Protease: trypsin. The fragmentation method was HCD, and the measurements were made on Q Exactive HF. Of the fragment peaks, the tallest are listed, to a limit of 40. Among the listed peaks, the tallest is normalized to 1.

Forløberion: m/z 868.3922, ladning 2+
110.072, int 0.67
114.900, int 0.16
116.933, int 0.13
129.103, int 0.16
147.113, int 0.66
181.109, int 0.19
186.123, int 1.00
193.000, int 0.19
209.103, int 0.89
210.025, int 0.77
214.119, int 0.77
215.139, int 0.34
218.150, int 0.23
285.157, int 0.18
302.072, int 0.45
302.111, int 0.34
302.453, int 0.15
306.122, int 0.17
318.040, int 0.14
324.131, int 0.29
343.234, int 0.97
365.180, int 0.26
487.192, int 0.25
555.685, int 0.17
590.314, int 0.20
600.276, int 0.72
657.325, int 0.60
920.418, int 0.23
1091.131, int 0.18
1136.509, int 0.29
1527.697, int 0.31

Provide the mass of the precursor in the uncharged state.
In daltons, 1734.770, from (m/z − 1.00728) × 2.

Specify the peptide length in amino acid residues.
Residues: 16.

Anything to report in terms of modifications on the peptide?
No modification to report.

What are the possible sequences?
HADYITDTNDSDGLAK - 0.99

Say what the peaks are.
147.113 -> y1, 218.150 -> y2, 590.314 -> y6, 920.418 -> y9, 1136.509 -> y11, 1527.697 -> y14, 209.103 -> b2, 324.131 -> b3, 487.192 -> b4, 600.276 -> b5, 129.103 -> y1-H2O, 306.122 -> b3-H2O, 181.109 -> a2, 215.139 -> internal-IT, 110.072 -> imm H

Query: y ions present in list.
y1, y2, y6, y9, y11 and y14.

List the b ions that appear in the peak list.
b2, b3, b4 and b5.

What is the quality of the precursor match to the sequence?
The calculated m/z equals 868.3921; accordingly, the error equals +0.1 ppm.